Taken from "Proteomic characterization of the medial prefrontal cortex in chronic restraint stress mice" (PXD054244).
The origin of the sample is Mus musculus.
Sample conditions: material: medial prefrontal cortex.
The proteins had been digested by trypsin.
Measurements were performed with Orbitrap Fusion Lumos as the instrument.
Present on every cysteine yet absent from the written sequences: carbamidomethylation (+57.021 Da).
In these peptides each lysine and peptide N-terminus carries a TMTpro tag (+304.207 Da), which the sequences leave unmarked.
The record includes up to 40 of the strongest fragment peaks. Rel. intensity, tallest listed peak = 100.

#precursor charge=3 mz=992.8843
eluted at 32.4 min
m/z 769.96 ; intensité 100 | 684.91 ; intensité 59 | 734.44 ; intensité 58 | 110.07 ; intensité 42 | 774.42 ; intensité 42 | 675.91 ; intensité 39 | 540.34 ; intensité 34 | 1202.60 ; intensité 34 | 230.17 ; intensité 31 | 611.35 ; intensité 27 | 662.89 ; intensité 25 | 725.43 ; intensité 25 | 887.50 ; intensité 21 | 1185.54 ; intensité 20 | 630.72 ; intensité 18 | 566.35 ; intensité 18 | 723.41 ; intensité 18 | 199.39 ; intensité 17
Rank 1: KNLDSTTVAVHGEEIYCK, high
Formula: C112[13C]21H217N27[15N]6O40S; Precursor mass error: +3.5 ppm; Intensity explained: 76%; Backbone bonds with an ion: 8 of 17; From protein: Cysteine and glycine-rich protein 1 (Csrp1, P97315)
Identified fragments: 110.07 = Imm-H; 540.34 = b4++; 611.35 = y2+; 675.91 = b7-H2O++; 684.91 = b7++; 725.43 = b8-H2O++; 734.44 = b8++; 769.96 = b9++; 774.42 = y3+; 887.50 = y4+; 1202.60 = y7+